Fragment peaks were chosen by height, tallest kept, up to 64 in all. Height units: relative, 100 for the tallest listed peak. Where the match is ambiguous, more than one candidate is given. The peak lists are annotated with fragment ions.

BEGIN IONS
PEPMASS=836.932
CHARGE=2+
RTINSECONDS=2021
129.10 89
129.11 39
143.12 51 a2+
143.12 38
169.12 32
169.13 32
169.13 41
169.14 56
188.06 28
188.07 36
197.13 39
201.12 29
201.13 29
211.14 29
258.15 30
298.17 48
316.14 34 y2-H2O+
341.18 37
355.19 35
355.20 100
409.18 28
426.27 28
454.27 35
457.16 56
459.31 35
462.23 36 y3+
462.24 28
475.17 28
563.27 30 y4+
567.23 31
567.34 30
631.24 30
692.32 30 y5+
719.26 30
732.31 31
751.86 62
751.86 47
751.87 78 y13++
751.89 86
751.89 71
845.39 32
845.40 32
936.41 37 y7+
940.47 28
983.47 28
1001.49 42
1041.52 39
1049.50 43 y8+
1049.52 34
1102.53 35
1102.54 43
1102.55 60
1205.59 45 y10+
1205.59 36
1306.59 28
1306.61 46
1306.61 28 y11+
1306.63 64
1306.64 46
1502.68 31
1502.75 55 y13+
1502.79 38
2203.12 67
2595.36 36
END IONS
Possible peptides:
1. GIPVTGVLDEETKEW, 0.99
Modified residues: none
Theoretical neutral mass: 1671.8356 Da
Backbone bonds with an ion: 8 of 14
Source protein: Matrix metalloproteinase-15 (MMP15, P51511)
Protein positions: 91-105
Observed mass: 1671.849 Da
Order taken from the database: G1-I2, P3-V4, G6-V7, D9-E10, K13-W15

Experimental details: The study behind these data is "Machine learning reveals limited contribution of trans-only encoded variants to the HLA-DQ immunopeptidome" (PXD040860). The biological source of the sample is Homo sapiens. Conditions of this sample: run type: fraction series; strain: IHW09063; material: HLA-homozygous B lymphoblastoid cells; medium: RPMI with 15% fetal bovine serum and sodium pyruvate; extract: HLA-DQ-bound peptides (SPVL3 antibody affinity eluate); fraction: RP-HPLC fraction 23. Note that the peptides were measured with no protease digestion. Spectrometer: TripleTOF 5600.